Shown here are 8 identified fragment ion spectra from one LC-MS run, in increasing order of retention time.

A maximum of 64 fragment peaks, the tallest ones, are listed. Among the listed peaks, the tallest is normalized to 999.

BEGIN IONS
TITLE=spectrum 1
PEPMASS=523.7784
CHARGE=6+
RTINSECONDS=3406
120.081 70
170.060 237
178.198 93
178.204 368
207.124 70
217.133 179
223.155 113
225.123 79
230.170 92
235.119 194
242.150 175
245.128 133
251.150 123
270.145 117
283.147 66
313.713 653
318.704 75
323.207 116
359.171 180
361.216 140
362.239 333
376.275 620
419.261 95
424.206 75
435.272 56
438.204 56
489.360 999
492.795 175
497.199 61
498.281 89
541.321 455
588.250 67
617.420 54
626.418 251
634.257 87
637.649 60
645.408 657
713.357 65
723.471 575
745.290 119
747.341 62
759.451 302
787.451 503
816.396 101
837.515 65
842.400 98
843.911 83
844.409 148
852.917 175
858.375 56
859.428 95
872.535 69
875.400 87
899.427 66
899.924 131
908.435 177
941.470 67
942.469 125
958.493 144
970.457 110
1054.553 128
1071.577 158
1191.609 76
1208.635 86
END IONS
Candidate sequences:
1. IQEETHHLVEAIREEGGQPFNPHLK[+229.1629] | high, 90%
Formula: C136[13C]4H218N39[15N]O42
Neutral mass: 3136.627 Da
Order taken from the database: I1-Q2, E3-H7, L8-Q18
Ion assignments: 376.275: y1+, 489.360: y2+, 626.418: y3+, 313.713: y3++, 723.471: y4+, 362.239: y4++, 837.515: y5+, 419.261: y5++, 492.795: y6++, 541.321: y7++, 361.216: y7+++, 242.150: b2+, 875.400: b7+, 438.204: b7++, 225.123: b2-NH3+, 858.375: b7-NH3+, 207.124: int(PH-CO), 217.133: int(PF-CO), 223.155: int(HL-CO), 235.119: int(PH), 245.128: int(PF), 251.150: int(HL), 359.171: int(PFN), 497.199: int(EETH), 120.081: immonium F, 230.170: tag ion

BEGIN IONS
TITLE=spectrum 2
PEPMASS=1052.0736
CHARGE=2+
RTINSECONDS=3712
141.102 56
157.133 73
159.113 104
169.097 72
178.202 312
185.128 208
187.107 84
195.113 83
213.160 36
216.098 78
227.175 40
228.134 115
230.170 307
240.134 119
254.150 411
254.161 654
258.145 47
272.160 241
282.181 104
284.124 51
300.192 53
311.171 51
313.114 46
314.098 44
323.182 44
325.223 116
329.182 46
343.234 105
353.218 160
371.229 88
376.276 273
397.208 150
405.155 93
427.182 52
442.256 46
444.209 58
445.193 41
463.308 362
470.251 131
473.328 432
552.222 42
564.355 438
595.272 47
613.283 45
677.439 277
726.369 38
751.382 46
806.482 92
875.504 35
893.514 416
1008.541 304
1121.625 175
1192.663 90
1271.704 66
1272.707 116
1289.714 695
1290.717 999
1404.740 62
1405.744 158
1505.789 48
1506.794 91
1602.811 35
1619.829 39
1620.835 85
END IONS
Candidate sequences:
1. LASVLNTDPALDSELTSK[+229.1629] | very high, 99%
Formula: C88[13C]4H156N21[15N]O33
Neutral mass: 2102.133 Da
Order taken from the database: L1-A2
Ion assignments: 376.276: y1+, 463.308: y2+, 564.355: y3+, 677.439: y4+, 806.482: y5+, 893.514: y6+, 1008.541: y7+, 1121.625: y8+, 1192.663: y9+, 1289.714: y10+, 1404.740: y11+, 1505.789: y12+, 1619.829: y13+, 185.128: b2+, 272.160: b3+, 371.229: b4+, 875.504: y6-H2O+, 1271.704: y10-H2O+, 1602.811: y13-NH3+, 254.150: b3-H2O+, 353.218: b4-H2O+, 157.133: a2+, 343.234: a4+, 141.102: int(PA-CO), 159.113: int(SV-CO), 169.097: int(PA), 187.107: int(SV), 213.160: int(VL), 216.098: int(NT), 228.134: int(LN), 240.134: int(ASV-H2O), 258.145: int(ASV), 282.181: int(PAL), 284.124: int(DPA), 300.192: int(SVL), 311.171: int(LNT-H2O), 329.182: int(LNT), 397.208: int(DPAL), 444.209: int(LNTD), 445.193: int(LDSE), 613.283: int(PALDSE), 230.170: tag ion, 1290.717: y10+ 13C

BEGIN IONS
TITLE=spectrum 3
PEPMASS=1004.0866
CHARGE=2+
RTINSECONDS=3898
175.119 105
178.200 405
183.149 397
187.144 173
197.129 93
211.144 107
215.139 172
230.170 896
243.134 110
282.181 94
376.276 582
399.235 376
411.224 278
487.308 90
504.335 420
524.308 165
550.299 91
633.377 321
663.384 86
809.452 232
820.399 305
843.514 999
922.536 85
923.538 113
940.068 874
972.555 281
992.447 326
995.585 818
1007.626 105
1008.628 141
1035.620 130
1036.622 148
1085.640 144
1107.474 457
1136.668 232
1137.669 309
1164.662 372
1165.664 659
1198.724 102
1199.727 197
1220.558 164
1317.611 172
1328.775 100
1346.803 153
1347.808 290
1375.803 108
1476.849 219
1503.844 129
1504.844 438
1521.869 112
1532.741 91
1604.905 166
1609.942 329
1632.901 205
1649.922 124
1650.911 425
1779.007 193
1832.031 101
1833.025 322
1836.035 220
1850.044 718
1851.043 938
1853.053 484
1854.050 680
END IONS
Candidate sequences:
1. EIRPALELLEPIEQK[+229.1629] | very high, 99%
Formula: C88[13C]4H156N21[15N]O27
Neutral mass: 2006.159 Da
Order taken from the database: E1-I2, P4-E7, P11-I12
Ion assignments: 376.276: y1+, 504.335: y2+, 633.377: y3+, 843.514: y5+, 972.555: y6+, 1085.640: y7+, 1198.724: y8+, 243.134: b2+, 399.235: b3+, 809.452: b7+, 922.536: b8+, 1035.620: b9+, 1164.662: b10+, 1503.844: b13+, 487.308: y2-NH3+, 550.299: b5-NH3+, 663.384: b6-NH3+, 215.139: a2+, 1007.626: a9+, 1136.668: a10+, 282.181: int(PAL), 411.224: int(PALE), 524.308: int(PALEL), 230.170: tag ion, 1036.622: b9+ 13C, 1137.669: a10+ 13C

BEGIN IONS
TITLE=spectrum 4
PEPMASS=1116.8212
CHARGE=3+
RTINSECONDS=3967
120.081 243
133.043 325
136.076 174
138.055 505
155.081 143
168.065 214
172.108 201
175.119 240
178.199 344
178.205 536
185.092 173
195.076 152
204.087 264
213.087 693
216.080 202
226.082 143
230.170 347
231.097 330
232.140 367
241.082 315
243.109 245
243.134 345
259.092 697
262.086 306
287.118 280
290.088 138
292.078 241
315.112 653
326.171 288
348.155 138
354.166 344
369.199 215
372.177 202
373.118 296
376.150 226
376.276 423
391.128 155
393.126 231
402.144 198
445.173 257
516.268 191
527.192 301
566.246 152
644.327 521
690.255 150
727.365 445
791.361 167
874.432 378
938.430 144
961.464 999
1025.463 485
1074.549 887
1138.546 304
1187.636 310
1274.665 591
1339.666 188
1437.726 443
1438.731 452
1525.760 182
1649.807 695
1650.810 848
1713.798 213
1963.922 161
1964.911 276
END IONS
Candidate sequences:
1. EELETC[+57.0215]MVNQSPGC[+57.0215]PDYSILSFM[+15.9949]GAFHGR | high, 90%
Formula: C142H214N38O48S4
Neutral mass: 3347.442 Da
Order taken from the database: E4-C14, P15-I19, G24-A25
Ion assignments: 175.119: y1+, 232.140: y2+, 369.199: y3+, 516.268: y4+, 644.327: y6+, 791.361: y7+, 938.430: y8+, 1025.463: y9+, 1138.546: y10+, 1713.798: y15+, 259.092: b2+, 372.177: b3+, 727.365: y7-CH4SO+, 874.432: y8-CH4SO+, 961.464: y9-CH4SO+, 1074.549: y10-CH4SO+, 1187.636: y11-CH4SO+, 1274.665: y12-CH4SO+, 1437.726: y13-CH4SO+, 1649.807: y15-CH4SO+, 1963.922: y18-CH4SO+, 241.082: b2-H2O+, 354.166: b3-H2O+, 231.097: a2+, 315.112: int(PGC[+57.0215]), 373.118: int(C[+57.0215]PD), 376.150: int(PDY), 391.128: int(ETC[+57.0215]), 393.126: int(TC[+57.0215]M), 402.144: int(SPGC[+57.0215]), 527.192: int(PGC[+57.0215]PD), 690.255: int(PGC[+57.0215]PDY), 120.081: immonium F, 133.043: immonium C(cam), 136.076: immonium Y, 1438.731: y13-CH4SO+ 13C, 1650.810: y15-CH4SO+ 13C, 1964.911: y18-CH4SO+ 13C

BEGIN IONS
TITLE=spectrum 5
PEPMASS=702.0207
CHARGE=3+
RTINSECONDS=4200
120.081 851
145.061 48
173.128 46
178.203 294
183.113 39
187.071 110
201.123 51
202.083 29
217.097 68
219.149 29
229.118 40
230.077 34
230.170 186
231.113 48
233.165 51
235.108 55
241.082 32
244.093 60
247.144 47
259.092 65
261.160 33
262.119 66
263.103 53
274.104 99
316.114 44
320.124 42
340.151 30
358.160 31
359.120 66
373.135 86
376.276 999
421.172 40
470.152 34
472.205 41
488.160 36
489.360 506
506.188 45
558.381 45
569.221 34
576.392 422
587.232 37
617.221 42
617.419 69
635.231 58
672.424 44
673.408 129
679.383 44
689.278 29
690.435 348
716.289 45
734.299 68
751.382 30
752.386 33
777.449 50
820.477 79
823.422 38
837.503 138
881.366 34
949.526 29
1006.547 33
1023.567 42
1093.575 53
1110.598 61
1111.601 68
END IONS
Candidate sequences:
1. FDGGEEVFLSGEFNSLK[+229.1629] | very high, 99%
Formula: C93[13C]4H143N20[15N]O31
Neutral mass: 2103.040 Da
Order taken from the database: F1-D2, G4-E5, G11-E12
Ion assignments: 376.276: y1+, 489.360: y2+, 576.392: y3+, 690.435: y4+, 837.503: y5+, 1023.567: y7+, 1110.598: y8+, 263.103: b2+, 320.124: b3+, 506.188: b5+, 635.231: b6+, 734.299: b7+, 881.366: b8+, 558.381: y3-H2O+, 672.424: y4-H2O+, 673.408: y4-NH3+, 820.477: y5-NH3+, 949.526: y6-NH3+, 1006.547: y7-NH3+, 1093.575: y8-NH3+, 617.221: b6-H2O+, 716.289: b7-H2O+, 235.108: a2+, 145.061: int(SG), 173.128: int(LS-CO), 183.113: int(LS-H2O), 187.071: int(GE), 201.123: int(LS), 202.083: int(NS), 219.149: int(VF-CO), 229.118: int(EV), 230.077: int(DGG), 233.165: int(FL-CO), 241.082: int(EE-H2O), 244.093: int(GGE), 247.144: int(VF), 259.092: int(EE), 261.160: int(FL), 262.119: int(FN), 274.104: int(SGE), 316.114: int(GEE), 340.151: int(EEV-H2O), 358.160: int(EEV), 359.120: int(DGGE), 373.135: int(GGEE), 421.172: int(SGEF), 120.081: immonium F, 230.170: tag ion, 1111.601: y8+ 13C

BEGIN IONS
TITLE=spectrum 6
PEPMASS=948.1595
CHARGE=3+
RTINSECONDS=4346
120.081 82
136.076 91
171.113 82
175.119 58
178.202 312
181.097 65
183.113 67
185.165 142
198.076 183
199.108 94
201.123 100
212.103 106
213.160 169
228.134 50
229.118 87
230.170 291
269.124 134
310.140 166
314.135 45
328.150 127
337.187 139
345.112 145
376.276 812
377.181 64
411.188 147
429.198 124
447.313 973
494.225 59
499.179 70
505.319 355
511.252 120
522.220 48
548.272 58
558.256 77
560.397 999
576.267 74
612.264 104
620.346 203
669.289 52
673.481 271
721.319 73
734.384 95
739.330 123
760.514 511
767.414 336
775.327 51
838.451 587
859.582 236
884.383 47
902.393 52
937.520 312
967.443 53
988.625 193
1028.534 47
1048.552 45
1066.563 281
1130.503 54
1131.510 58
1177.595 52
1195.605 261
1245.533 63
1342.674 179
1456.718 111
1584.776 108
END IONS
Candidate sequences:
1. VEPTETFYYIDDPNGLEVSIIAK[+229.1629] | high, 90%
Formula: C128[13C]4H201N26[15N]O42
Neutral mass: 2841.457 Da
Order taken from the database: V1-E2, P3-Y8, I10-L16
Ion assignments: 376.276: y1+, 447.313: y2+, 560.397: y3+, 673.481: y4+, 760.514: y5+, 859.582: y6+, 988.625: y7+, 229.118: b2+, 967.443: b8+, 1130.503: b9+, 201.123: a2+, 269.124: int(PNG), 310.140: int(EPT-H2O), 328.150: int(EPT), 429.198: int(PTET), 511.252: int(PNGLE), 576.267: int(PTETF), 739.330: int(PTETFY), 120.081: immonium F, 136.076: immonium Y, 230.170: tag ion, 1131.510: b9+ 13C

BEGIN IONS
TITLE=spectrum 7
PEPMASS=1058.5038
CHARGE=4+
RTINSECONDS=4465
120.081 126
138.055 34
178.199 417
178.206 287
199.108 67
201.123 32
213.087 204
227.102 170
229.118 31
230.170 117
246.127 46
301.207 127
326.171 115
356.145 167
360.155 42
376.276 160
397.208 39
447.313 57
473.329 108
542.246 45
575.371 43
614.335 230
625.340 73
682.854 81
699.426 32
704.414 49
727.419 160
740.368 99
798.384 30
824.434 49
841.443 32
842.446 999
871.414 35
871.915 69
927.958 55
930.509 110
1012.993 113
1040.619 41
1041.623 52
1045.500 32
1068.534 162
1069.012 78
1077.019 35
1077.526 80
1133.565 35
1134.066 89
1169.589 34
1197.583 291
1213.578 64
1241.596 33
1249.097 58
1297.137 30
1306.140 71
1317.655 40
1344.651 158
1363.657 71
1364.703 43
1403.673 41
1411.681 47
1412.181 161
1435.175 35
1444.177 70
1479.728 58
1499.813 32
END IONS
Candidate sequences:
1. [+229.1629]-APSEIDPEEFPDLAC[+57.0215]LQSM[+15.9949]IFDDDRYPEEQAK[+229.1629] selected as M+1 | high, 90%
Formula: C179[13C]8H283N41[15N]2O64S2
Neutral mass: 4229.986 Da (M+1 peak)
Order taken from the database: P2-E4, P7-E8, P11-M19, F21-D22, R25-Y26, P27-E28
Ion assignments: 376.276: y1+, 447.313: y2+, 575.371: y3+, 704.414: y4+, 930.509: y6+, 625.340: y8++, 1364.703: y9+, 682.854: y9++, 1479.728: y10+, 740.368: y10++, 871.414: y12++, 927.958: y13++, 301.207: b1+, 614.335: b4+, 727.419: b5+, 842.446: b6+, 1068.534: b8+, 1197.583: b9+, 1344.651: b10+, 1435.175: y22-NH3++, 824.434: b6-H2O+, 699.426: a5+, 1169.589: a9+, 199.108: int(PE-CO), 201.123: int(ID-CO), 213.087: int(DP), 227.102: int(PE), 229.118: int(ID), 326.171: int(IDP), 356.145: int(PEE), 360.155: int(FPD), 397.208: int(PDLA), 542.246: int(PSEID), 120.081: immonium F, 230.170: tag ion, 871.915: y12++ 13C

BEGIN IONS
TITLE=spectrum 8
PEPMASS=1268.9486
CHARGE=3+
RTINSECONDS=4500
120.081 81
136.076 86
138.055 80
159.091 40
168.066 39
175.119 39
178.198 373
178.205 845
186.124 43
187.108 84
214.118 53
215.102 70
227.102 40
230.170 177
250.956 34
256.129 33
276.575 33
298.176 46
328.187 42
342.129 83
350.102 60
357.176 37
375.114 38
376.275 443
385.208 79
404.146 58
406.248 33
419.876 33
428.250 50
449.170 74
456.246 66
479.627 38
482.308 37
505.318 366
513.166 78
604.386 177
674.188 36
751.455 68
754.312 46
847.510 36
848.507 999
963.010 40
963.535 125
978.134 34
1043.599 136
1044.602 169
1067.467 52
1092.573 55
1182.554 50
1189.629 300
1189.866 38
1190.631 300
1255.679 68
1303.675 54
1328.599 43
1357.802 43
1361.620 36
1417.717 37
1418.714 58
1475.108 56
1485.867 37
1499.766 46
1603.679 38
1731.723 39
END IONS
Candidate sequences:
1. DVLGAYSM[+15.9949]DVITSTSFGVNVDSLNNPEDPFVEK[+229.1629] | high, 90%
Formula: C164[13C]4H259N38[15N]O59S
Neutral mass: 3803.824 Da
Order taken from the database: D1-V2, Y6-V10, I11-L23
Ion assignments: 376.275: y1+, 505.318: y2+, 604.386: y3+, 751.455: y4+, 848.507: y5+, 963.535: y6+, 1092.573: y7+, 1189.629: y8+, 1303.675: y9+, 1417.717: y10+, 215.102: b2+, 328.187: b3+, 385.208: b4+, 456.246: b5+, 1067.467: b10+, 187.108: a2+, 428.250: a5+, 186.124: int(VN-CO), 214.118: int(VN), 227.102: int(PE), 342.129: int(PED), 350.102: int(SM[+15.9949]D), 449.170: int(SM[+15.9949]DV), 513.166: int(YSM[+15.9949]D), 120.081: immonium F, 136.076: immonium Y, 230.170: tag ion, 1190.631: y8+ 13C, 1418.714: y10+ 13C

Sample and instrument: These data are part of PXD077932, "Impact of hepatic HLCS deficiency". The material is from Mus musculus. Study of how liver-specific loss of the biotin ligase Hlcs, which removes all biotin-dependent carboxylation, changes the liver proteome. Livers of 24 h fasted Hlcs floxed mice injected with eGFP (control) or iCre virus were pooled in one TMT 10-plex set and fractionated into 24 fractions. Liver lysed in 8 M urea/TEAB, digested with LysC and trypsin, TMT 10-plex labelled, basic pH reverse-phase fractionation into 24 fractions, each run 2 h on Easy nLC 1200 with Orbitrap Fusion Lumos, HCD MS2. Recorded for this sample: run type: fraction series; material: liver; genotype: Hlcs floxed; time: 24 h fasted; tmt mix: eGFP-injected control and iCre-injected Hlcs liver knockout; fraction: 16. The peptides come from proteins digested with trypsin. The instrument was Orbitrap Fusion Lumos, and the fragmentation method was HCD.